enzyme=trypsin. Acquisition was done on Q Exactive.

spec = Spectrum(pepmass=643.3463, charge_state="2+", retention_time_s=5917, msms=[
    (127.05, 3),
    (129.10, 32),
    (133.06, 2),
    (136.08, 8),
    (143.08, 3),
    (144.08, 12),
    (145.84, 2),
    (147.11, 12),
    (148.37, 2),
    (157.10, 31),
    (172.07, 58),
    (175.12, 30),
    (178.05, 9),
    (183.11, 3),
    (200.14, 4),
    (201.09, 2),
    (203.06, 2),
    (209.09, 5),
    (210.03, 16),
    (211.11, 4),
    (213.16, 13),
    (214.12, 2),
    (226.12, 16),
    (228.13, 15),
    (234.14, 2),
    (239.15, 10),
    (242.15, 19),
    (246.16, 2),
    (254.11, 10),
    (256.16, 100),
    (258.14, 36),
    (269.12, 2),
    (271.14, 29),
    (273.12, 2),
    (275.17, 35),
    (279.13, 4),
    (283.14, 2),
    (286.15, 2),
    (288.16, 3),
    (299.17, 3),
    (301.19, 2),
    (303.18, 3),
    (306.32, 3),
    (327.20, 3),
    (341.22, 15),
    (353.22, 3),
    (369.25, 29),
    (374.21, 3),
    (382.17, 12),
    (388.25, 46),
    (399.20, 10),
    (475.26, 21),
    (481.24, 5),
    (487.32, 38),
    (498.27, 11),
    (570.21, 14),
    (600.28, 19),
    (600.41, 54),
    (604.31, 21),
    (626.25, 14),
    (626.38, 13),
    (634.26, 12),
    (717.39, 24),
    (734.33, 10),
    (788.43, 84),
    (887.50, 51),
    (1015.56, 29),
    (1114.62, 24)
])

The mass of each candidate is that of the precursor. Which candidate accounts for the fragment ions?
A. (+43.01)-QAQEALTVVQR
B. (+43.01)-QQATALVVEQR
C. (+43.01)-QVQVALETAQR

C ((+43.01)-QVQVALETAQR). Number of matched b and y ions: 4 for A, 4 for B and 14 for C.

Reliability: 85%
Interpreted peaks: 788.43: y7 | 172.07: b1 | 887.50: y8 | 175.12: y1 | 271.14: b2 | 1015.56: y9 | 717.39: y6 | 1114.62: y10 | 475.26: y4 | 604.31: y5 | 382.17: b3-NH3 | 144.08: a1 | 498.27: b4 | 399.20: b3 | 254.11: b2-NH3 | 481.24: b4-NH3 | 299.17: internal QVA | 327.20: internal VQV | 303.18: y2 | 374.21: y3 | 286.15: y2-NH3